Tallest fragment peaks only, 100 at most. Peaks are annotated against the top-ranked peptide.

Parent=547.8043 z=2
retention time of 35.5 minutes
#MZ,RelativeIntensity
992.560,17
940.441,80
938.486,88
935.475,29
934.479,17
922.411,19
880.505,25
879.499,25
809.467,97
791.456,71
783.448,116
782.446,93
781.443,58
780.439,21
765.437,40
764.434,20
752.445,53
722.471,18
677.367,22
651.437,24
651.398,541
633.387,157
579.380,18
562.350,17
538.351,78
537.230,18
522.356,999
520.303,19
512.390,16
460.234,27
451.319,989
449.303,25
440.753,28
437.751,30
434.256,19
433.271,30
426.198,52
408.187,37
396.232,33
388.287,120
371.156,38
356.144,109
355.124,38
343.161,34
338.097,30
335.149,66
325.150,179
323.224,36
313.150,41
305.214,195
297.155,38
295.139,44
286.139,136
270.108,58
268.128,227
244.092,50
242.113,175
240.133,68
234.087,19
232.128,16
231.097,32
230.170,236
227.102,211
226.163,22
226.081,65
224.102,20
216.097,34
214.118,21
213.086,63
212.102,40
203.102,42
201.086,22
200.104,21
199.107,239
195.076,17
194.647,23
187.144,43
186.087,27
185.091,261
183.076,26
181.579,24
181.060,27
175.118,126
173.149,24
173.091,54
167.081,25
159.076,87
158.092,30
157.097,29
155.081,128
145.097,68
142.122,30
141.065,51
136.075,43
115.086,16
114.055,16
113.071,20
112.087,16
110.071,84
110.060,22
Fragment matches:
522.356: y_2
451.319: y_1
651.398: y_3
185.091: b_2
268.128: b_3-H2O
305.214: tag ion
325.150: b_4-H2O
633.387: y_3-H2O
286.139: b_3
155.081: int(AT-H2O)
809.467: y_5
159.076: int(TG)
791.456: y_5-H2O
145.097: int(AT-CO)
213.086: int(TE-H2O)
173.091: int(AT)
752.445: y_4
426.198: b_5-H2O
141.065: int(TG-H2O)
203.102: int(TE-CO)
343.161: b_4
396.232: y_5-H2O^2
231.097: int(TE)
157.097: a_2
183.076: int(EA-H2O)
167.081: b_2-H2O
201.086: int(EA)
114.055: b_1
Sequences that fit:
* [Acetyl]-AATGTEAK[TMTpro]	0.99
Modified residues: acetylation on the N-terminus and a TMTpro tag on K8 | Molecular formula: C40[13C]7H80N10[15N]2O17 | Calculated mass: 1093.5940 Da | Intensity explained: 57% | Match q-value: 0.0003 | Protein: Uridine phosphorylase 1 (Upp1, P52624) | Taxon: Mus musculus | Measured neutral mass: 1093.594 Da

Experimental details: Source species: Mus musculus. Protease for the digest: trypsin. MS used: Orbitrap Fusion Lumos.